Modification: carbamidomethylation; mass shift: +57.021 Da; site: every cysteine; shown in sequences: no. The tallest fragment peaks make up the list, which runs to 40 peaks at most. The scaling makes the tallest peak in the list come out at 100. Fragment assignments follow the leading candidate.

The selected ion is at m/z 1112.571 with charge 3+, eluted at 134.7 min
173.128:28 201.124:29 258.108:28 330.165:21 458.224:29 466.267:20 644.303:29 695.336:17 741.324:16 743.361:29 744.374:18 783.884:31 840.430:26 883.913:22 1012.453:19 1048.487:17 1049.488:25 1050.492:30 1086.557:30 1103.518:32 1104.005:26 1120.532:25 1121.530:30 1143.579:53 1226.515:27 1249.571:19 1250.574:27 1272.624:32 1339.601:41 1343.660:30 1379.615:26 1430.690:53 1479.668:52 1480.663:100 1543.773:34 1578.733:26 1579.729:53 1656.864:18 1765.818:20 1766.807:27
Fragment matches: 258.108 is int. AEG, 695.336 is b6, 743.361 is y7, 783.884 is b14²⁺, 840.430 is b15²⁺, 1086.557 is y10, 1143.579 is y11, 1226.515 is b11, 1272.624 is y12, 1339.601 is b12, 1343.660 is y13, 1430.690 is y14, 1543.773 is y15, 1656.864 is y16
Best candidate: SDILHEAESEDLKVIIISAEGPVFSSGHDLK
Reliability: very likely, 90%
Matched intensity: 37%
Source protein: Enoyl-CoA hydratase domain-containing protein 3, mitochondrial (Echdc3, Q3MIE0)
Observed mass: 3334.691 Da
Order not shown by the fragments: S1-E6, A7-D11, K13-V14, P22-F24, S25-K31
Apparently also in the isolation window: SLEQWVTEEAGHLCDTFAK (2+, m/z 1111.02): 201.124 is b2, 330.165 is b3, 458.224 is b4, 466.267 is y4, 644.303 is b5, 741.324 is y6, 1048.487 is y9

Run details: The specimen is from Rattus norvegicus. The study asks how long-term dietary disulfiram changes the liver proteome in relation to its anti-obesity effects. Male Sprague-Dawley rats were fed standard diet alone or supplemented with a low or high dose of disulfiram for 12 weeks (8 per group). Livers were analysed by label-free proteomics. Protein cleavage by trypsin. The peptide ions were fragmented by HCD; the mass spectrometer was Q Exactive.